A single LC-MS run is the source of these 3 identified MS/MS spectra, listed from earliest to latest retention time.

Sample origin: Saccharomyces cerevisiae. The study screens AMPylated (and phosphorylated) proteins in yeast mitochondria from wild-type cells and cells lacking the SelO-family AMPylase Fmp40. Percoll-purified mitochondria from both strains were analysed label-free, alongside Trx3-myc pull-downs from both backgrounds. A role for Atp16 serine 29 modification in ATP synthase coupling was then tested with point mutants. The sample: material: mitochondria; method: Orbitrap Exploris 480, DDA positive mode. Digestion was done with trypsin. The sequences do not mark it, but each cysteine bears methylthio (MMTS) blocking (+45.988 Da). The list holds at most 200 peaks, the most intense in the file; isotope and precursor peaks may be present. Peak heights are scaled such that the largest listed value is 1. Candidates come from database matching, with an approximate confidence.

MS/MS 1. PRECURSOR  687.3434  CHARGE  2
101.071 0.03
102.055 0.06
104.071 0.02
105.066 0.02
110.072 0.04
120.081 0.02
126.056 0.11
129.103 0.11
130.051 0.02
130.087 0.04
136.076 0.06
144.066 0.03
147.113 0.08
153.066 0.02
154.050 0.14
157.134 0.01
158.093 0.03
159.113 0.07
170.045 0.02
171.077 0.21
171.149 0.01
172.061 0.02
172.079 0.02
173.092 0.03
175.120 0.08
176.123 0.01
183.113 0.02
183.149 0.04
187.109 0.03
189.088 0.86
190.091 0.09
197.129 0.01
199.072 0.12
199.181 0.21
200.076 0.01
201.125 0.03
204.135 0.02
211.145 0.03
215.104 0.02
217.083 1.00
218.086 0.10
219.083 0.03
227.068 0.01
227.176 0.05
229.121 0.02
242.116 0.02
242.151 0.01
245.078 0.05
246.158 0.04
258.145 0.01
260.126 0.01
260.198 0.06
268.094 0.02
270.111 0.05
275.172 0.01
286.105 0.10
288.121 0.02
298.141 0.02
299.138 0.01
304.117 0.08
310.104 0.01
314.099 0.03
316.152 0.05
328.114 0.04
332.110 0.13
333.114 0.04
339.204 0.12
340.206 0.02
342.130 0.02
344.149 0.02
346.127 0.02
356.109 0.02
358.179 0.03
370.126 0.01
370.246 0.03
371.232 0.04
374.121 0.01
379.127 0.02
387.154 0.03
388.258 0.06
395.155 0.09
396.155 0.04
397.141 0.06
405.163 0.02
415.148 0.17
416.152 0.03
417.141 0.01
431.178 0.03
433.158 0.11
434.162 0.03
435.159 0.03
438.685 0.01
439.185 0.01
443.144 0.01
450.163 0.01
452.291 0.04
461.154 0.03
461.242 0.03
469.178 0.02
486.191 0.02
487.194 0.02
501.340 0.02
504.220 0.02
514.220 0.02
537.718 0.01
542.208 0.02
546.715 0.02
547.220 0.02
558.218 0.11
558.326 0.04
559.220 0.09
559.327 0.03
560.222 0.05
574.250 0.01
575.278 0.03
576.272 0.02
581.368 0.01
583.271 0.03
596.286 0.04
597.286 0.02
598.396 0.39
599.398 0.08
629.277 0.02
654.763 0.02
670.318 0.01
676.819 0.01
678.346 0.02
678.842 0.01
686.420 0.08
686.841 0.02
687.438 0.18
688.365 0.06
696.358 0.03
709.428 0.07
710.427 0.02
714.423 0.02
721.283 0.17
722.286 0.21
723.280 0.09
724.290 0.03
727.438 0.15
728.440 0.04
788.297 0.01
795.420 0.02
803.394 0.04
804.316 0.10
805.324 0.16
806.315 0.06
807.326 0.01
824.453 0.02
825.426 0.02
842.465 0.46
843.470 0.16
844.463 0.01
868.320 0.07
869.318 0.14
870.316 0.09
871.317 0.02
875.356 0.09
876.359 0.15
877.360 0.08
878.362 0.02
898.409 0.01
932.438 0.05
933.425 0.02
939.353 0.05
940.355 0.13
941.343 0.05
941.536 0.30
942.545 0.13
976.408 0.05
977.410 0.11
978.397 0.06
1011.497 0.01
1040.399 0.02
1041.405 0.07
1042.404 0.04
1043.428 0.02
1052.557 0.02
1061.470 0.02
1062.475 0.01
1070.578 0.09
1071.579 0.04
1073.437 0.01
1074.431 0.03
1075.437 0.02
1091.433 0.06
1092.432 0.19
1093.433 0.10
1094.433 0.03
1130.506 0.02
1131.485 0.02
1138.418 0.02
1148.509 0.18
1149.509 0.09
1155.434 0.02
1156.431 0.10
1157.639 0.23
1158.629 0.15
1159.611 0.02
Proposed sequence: SESEVDEPLQLK (high, 99%)
Fragment annotation: b2 at 217.083, a2 at 189.088, y7 at 842.465, y5 at 598.396, y8 at 941.536, b4-H2O at 415.148, y7 isotope at 843.470, y6 at 727.438, y8 isotope at 942.545, int PLQ at 339.204, b2-H2O at 199.072, b4 at 433.158, y1-H2O at 129.103, b2 isotope at 218.086, b3-H2O at 286.105, y9 at 1070.578, a2 isotope at 190.091, b3 at 304.117, y1 at 147.113, y5 isotope at 599.398, y6-H2O at 709.428, y2 at 260.198, y3 at 388.258, imm E at 102.055, int SEV at 316.152, int DE at 245.078, y9 isotope at 1071.579, y1-NH3 at 130.087, int PLQL at 452.291, y6 isotope at 728.440, y3-NH3 at 371.232, int PL-CO at 183.149, int ESE-H2O at 328.114, int PL at 211.145, y3-H2O at 370.246, b4-H2O isotope at 416.152, imm Q at 101.071, int SEVD at 431.178, b4 isotope at 434.162, int EV-CO at 201.125, int VD-CO at 187.109, int ESE at 346.127, b5-H2O at 514.220, a4 at 405.163, int VD at 215.104, prec-H2O++ at 678.346, int EV at 229.121, y9-H2O at 1052.557, int SEV-H2O at 298.141, int DEP at 342.130, y7-H2O at 824.453, int EVD at 344.149, int PLQ isotope at 340.206, y4 at 501.340, y6-H2O isotope at 710.427, y5-NH3 at 581.368, prec-H2O++ isotope at 678.842, int DE-H2O at 227.068, int LQ at 242.151, b2-H2O isotope at 200.076

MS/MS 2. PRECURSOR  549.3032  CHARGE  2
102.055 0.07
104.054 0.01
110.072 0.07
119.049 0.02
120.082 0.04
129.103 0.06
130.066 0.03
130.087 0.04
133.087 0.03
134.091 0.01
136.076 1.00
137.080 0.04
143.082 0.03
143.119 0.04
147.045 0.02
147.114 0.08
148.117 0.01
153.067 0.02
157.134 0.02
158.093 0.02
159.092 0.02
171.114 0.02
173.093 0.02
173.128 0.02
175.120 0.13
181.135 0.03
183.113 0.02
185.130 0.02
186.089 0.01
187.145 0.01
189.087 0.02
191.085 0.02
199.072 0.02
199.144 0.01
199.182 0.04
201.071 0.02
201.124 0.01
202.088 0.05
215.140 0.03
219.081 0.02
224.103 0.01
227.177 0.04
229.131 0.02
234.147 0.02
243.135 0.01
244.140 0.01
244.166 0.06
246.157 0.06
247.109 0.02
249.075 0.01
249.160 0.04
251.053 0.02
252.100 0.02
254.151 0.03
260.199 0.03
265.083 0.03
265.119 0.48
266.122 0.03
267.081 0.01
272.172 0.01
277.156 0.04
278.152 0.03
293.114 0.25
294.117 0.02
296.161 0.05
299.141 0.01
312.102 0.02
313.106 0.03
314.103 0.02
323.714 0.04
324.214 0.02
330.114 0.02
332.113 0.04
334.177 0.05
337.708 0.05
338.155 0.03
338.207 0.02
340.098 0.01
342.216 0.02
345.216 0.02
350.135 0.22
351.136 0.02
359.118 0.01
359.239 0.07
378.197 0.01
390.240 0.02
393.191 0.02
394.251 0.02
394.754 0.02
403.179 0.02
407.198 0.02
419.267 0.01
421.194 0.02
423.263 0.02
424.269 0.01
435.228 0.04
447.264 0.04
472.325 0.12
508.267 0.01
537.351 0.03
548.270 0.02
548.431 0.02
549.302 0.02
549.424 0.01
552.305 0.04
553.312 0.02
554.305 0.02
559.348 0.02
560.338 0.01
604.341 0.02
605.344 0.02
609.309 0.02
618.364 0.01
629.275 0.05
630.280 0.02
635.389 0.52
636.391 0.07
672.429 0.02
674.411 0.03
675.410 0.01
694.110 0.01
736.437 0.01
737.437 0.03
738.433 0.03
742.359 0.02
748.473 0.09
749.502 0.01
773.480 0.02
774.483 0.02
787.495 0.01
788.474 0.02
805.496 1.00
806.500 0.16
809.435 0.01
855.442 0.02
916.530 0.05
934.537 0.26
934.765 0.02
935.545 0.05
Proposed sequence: YEGIYLIAR (high, 99%)
Fragment annotation: y7 at 805.496, imm Y at 136.076, y5 at 635.389, a2 at 265.119, y8 at 934.537, b2 at 293.114, b3 at 350.135, y7 isotope at 806.500, y1 at 175.120, y4 at 472.325, y6 at 748.473, y3 at 359.239, imm E at 102.055, y5 isotope at 636.391, y2 at 246.157, y8-H2O at 916.530, int GIY at 334.177, y8 isotope at 935.545, int LI-CO at 199.182, imm Y isotope at 137.080, int GIYL at 447.264, int GI-CO at 143.119, int IY-CO at 249.160, int LI at 227.177, int IY at 277.156, a2 isotope at 266.122, y2-NH3 at 229.131, prec++ at 549.302, y3-NH3 at 342.216, int IA-CO at 157.134, int IYL at 390.240, y7-NH3 at 788.474, y1-NH3 at 158.093, b2 isotope at 294.117, b3 isotope at 351.136, int IA at 185.130, int GI at 171.114, y5-NH3 at 618.364

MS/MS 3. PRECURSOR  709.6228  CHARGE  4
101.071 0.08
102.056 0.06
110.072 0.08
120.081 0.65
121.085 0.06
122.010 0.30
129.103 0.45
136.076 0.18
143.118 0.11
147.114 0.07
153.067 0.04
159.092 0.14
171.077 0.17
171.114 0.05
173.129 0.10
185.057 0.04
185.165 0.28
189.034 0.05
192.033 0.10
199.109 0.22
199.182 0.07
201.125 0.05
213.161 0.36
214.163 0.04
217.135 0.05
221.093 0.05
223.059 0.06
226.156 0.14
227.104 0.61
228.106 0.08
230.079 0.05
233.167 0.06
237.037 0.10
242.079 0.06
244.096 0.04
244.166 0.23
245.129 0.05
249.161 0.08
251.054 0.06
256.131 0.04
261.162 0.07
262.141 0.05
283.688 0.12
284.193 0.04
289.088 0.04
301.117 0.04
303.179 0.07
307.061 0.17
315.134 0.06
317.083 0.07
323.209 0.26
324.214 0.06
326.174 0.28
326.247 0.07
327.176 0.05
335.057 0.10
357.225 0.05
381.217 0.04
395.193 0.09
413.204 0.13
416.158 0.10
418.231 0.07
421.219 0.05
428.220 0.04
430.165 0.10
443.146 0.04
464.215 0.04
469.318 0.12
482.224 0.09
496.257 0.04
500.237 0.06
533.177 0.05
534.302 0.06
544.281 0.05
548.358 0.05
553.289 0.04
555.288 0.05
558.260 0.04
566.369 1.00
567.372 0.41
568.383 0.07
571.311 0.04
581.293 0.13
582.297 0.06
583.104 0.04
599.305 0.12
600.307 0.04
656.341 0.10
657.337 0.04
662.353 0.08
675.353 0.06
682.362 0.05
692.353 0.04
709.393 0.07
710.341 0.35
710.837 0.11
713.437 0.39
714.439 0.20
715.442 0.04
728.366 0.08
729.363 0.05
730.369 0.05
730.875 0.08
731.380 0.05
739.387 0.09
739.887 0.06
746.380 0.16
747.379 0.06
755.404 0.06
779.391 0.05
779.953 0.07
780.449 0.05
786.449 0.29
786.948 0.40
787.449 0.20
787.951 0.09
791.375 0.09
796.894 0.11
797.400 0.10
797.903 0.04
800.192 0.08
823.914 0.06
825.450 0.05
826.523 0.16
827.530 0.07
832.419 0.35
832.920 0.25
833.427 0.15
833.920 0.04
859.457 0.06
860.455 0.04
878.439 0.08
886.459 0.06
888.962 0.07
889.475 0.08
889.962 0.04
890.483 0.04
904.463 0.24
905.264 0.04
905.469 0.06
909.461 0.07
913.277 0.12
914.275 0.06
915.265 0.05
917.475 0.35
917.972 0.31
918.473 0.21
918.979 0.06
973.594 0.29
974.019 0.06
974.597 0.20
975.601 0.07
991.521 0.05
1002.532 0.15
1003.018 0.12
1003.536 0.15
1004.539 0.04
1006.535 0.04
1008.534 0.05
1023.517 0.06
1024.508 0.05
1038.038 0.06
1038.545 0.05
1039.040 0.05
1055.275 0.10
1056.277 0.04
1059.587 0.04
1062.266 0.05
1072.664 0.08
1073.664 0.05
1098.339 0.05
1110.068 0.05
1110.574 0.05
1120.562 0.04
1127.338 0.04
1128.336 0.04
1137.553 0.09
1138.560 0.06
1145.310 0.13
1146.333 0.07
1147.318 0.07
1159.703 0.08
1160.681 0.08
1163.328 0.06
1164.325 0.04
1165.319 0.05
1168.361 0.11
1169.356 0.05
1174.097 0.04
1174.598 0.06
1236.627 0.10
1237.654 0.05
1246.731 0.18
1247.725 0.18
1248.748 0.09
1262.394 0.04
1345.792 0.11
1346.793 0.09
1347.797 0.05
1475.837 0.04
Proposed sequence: VLIYGAGSAGLGIADQIVNHMVTHGVDK (high, 99%)
Fragment annotation: y1-H2O at 129.103, b2 at 213.161, y15++ at 832.419, y17++ at 917.475, y17++ isotope at 917.972, a2 at 185.165, y15++ isotope at 832.920, y17++ 2nd isotope at 918.473, imm Y at 136.076, y15++ 2nd isotope at 833.427, y19++ at 1002.532, y14++ at 796.894, y14++ isotope at 797.400, y11 at 1236.627, y6 at 656.341, y10 at 1137.553, int VNHM at 482.224, y13++ at 739.387, b10 at 889.475, y13-NH3++ at 730.875, imm H at 110.072, imm Q at 101.071, y1 at 147.114, y4 at 418.231, b3 at 326.247, y16++ at 888.962, y10 isotope at 1138.560, y17++ 3rd isotope at 918.979, y8 at 886.459, y12++ at 675.353, y18++ at 974.019, y9 at 1023.517, y24++ isotope at 1174.598, y20++ at 1038.038, y15-NH3++ at 823.914, y7 at 755.404, y13++ isotope at 739.887, int ADQ at 315.134, y22++ isotope at 1110.574, y13-NH3++ isotope at 731.380, y2 at 262.141, y22++ at 1110.068, y20++ 2nd isotope at 1039.040, y5 at 555.288, y20++ isotope at 1038.545, y14++ 2nd isotope at 797.903, b2 isotope at 214.163, b10 isotope at 890.483, y20+++ at 692.353, y24++ at 1174.097, b12 at 1059.587